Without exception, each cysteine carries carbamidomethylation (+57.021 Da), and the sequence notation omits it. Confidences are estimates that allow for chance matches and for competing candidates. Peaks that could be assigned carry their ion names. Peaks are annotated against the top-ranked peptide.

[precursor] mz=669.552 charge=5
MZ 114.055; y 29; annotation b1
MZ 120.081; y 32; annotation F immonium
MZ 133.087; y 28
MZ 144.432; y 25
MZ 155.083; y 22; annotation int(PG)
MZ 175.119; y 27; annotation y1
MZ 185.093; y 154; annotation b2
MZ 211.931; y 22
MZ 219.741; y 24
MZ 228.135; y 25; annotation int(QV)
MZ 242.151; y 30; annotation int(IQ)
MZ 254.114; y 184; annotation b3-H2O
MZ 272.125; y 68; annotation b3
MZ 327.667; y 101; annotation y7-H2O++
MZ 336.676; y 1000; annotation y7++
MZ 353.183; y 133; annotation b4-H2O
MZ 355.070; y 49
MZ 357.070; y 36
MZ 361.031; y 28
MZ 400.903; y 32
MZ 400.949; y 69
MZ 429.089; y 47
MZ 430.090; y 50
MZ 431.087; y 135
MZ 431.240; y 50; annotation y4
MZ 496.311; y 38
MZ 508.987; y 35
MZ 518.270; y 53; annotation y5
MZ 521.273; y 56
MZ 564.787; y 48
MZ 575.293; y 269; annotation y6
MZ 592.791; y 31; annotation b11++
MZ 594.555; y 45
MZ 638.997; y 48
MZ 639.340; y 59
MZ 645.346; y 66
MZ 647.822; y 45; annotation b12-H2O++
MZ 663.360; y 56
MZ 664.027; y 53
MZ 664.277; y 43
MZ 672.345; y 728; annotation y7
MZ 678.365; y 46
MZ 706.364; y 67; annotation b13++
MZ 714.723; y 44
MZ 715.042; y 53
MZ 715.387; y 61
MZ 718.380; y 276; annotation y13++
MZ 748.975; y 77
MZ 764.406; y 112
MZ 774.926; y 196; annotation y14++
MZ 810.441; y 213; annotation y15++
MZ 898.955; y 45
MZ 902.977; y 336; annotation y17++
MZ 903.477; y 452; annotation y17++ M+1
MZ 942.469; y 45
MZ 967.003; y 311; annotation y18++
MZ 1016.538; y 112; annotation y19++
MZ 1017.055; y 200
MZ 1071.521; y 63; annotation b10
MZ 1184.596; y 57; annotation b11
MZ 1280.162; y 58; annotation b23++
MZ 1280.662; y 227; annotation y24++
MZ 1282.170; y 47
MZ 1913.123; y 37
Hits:
#1 (+42.01)-AASVEQREGTIQVQGQALFFREALPGSGQAR (confidence 0.99)
Modified residues: acetylation on the N-terminus; Theoretical neutral mass: 3342.7069 Da; Share of listed intensity explained: 74%; Bonds covered: 18 of 30; Protein match: Putative protein-lysine deacylase ABHD14B (ABHD14B, Q96IU4); Residues: 2-32

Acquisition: Sampled organism(s): Homo sapiens. Peptides were produced with trypsin as the protease. Fragmentation was carried out by HCD.